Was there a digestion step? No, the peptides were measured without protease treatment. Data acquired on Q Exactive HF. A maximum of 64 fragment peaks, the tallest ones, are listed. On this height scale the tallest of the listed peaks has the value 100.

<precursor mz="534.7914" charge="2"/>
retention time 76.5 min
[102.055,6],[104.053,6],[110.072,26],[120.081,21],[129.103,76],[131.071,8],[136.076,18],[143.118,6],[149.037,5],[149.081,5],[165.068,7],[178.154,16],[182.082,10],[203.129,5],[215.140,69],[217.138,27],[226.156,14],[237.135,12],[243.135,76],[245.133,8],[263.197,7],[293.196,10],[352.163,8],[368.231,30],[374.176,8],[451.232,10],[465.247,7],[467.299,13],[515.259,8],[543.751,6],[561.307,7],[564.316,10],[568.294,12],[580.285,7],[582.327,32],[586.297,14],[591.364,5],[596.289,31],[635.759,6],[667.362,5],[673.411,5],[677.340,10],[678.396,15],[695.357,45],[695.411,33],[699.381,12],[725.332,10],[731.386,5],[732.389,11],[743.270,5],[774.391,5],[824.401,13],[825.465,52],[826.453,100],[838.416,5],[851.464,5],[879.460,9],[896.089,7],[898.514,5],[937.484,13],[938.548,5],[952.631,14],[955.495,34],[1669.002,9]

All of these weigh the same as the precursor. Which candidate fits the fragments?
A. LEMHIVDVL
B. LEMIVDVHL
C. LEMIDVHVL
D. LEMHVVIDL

LEMIDVHVL, candidate C. Match counts for b and y ions: 7 for A, 8 for B, 10 for C and 6 for D.

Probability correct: 0.99
Fragment annotation:
ion	m/z
y3	368.231
y4	467.299
y5	582.327
y6	695.411
y7	826.453
y8	955.495
b2	243.135
b3	374.176
b7	838.416
b8	937.484
y5-H2O	564.316
a2	215.140
int MI-CO	217.138
int VH	237.135
int MI	245.133
int DVH	352.163
int DVHV	451.232
int IDVH	465.247
immonium E	102.055
immonium M	104.053
immonium H	110.072